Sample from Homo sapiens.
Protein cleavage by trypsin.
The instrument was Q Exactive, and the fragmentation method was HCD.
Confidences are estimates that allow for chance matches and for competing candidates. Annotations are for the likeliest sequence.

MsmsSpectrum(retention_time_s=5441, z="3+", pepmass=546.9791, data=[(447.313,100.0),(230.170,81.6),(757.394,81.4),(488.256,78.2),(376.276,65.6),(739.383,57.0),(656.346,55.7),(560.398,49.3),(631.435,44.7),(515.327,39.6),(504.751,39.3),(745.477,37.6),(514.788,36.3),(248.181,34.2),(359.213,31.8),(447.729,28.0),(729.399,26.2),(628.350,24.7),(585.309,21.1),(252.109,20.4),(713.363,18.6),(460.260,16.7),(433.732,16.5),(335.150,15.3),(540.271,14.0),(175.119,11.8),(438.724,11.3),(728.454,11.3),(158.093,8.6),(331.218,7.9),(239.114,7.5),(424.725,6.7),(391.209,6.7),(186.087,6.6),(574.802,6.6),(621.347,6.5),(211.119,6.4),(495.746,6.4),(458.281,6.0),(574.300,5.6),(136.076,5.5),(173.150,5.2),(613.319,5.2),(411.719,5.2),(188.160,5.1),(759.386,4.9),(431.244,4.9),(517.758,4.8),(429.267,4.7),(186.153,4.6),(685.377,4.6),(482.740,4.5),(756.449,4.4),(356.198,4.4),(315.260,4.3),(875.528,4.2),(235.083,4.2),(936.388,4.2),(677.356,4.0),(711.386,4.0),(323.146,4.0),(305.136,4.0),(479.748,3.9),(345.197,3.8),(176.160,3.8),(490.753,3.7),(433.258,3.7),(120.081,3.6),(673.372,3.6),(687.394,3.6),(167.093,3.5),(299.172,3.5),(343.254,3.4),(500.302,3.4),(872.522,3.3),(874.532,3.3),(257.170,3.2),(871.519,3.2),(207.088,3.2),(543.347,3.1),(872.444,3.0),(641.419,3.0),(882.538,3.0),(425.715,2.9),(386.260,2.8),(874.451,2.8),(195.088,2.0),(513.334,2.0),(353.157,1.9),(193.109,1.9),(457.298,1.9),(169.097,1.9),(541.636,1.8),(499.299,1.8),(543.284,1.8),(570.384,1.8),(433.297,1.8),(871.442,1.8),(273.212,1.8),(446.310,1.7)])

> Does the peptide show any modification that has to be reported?
Yes, this peptide has a TMT 6/10/11-plex tag on the N-terminus and a TMT 6/10/11-plex tag on K11.

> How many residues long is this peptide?
It contains 11 residues.

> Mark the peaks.
376.276 (y1 +K[TMT6plex]) | 447.313 (y2 +A) | 560.398 (y3 +L) | 631.435 (y4 +A) | 745.477 (y5 +N) | 882.538 (y6 +H) | 359.213 (b1 +[TMT6plex]-E) | 488.256 (b2 +E) | 585.309 (b3 +P) | 656.346 (b4 +A) | 757.394 (b5 +T) | 447.729 (b6(2+) +H) | 504.751 (b7(2+) +N) | 540.271 (b8(2+) +A) | 728.454 (y5-17) | 433.258 (y6-17(2+)) | 739.383 (b5-18) | 438.724 (b6-18(2+)) | 495.746 (b7-18(2+)) | 331.218 (a1) | 460.260 (a2) | 628.350 (a4) | 729.399 (a5) | 158.093 (int. NA-28) | 169.097 (int. PA) | 186.087 (int. NA) | 211.119 (int. TH-28) | 239.114 (int. TH) | 252.109 (int. HN) | 299.172 (int. NAL) | 323.146 (int. HNA) | 353.157 (int. THN) | 230.170 (cleaved tag)

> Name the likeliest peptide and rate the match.
* [TMT6plex]-EEPATHNALAK[TMT6plex] [near certain]

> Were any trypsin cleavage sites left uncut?
Missed cleavages: none.

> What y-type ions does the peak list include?
y1, y2, y3, y4, y5 and y6.

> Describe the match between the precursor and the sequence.
Compared with the calculated m/z (546.9787), the error amounts to +0.7 ppm.

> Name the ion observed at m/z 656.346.
The peak at m/z 656.346 is the ion b4, which here means the first 4 residues (EEPA), charge 1+.